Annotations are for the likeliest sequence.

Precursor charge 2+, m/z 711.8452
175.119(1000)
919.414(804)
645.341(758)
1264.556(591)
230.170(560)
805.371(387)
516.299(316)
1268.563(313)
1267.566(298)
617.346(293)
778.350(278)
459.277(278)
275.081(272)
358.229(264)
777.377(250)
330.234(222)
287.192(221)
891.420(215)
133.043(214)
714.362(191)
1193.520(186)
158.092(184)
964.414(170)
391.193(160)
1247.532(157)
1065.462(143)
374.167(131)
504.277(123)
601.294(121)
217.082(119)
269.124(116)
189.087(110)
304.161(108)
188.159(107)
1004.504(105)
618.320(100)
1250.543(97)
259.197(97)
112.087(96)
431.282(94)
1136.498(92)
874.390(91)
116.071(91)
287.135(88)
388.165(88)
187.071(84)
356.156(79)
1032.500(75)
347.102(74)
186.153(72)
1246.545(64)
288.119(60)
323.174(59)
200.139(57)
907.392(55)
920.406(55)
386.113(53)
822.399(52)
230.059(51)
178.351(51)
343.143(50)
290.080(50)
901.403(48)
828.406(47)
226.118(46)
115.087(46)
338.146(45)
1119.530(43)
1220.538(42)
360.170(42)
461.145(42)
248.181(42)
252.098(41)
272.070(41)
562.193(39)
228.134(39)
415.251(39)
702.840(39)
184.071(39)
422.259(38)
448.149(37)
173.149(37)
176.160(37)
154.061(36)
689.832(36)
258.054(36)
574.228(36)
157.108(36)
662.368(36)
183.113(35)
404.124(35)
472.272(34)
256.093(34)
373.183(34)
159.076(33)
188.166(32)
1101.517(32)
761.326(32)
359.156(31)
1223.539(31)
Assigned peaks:
175.12	y1+
304.16	y2+
391.19	y3+
504.28	y4+
618.32	y5+
778.35	y6+
907.39	y7+
964.41	y8+
1065.46	y9+
1136.50	y10+
287.19	b1+
358.23	b2+
459.28	b3+
516.30	b4+
645.34	b5+
805.37	b6+
919.41	b7+
1032.50	b8+
1119.53	b9+
157.11	y1-H2O+
158.09	y1-NH3+
287.14	y2-NH3+
373.18	y3-H2O+
374.17	y3-NH3+
601.29	y5-NH3+
761.33	y6-NH3+
901.40	b7-H2O+
1101.52	b9-H2O+
259.20	a1+
330.23	a2+
431.28	a3+
617.35	a5+
777.38	a6+
891.42	a7+
1004.50	a8+
702.84	parent-H2O++
159.08	int TG
187.07	int GE
189.09	int SE-CO
200.14	int NI-CO
217.08	int SE
228.13	int NI
272.07	int EC[Carbamidomethyl]-H2O
275.08	int C[Carbamidomethyl]N
288.12	int TGE
290.08	int EC[Carbamidomethyl]
347.10	int GEC[Carbamidomethyl]
359.16	int ATGE
386.11	int EC[Carbamidomethyl]N-H2O
388.17	int C[Carbamidomethyl]NI
404.12	int EC[Carbamidomethyl]N
448.15	int TGEC[Carbamidomethyl]
461.15	int GEC[Carbamidomethyl]N
112.09	immonium R-NH3
133.04	immonium C(cam)
230.17	intact tag
Match: [TMT6plex]-GATGEC[Carbamidomethyl]NISER
P(correct): 99%
Alternatives: none in contention
Formula: C53[13C]4H96N17[15N]O22S | Calculated monoisotopic mass: 1421.6772 Da | Explained intensity: 72% | Bond coverage: 10 of 10 | Source protein: BTB/POZ domain-containing protein KCTD3 (KCTD3, Q9Y597) | Location: 699-709 | Measured neutral mass: 1421.676 Da | Order taken from the database: none

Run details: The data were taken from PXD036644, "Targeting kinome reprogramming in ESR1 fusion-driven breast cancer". Organisms in this study: Homo sapiens and Mus musculus. The sample: material: patient-derived xenograft tumor; clinical group: ER-positive breast cancer; fraction: 05. Protease: trypsin. Mass spectrometer: LTQ Orbitrap. Fragmentation method: HCD.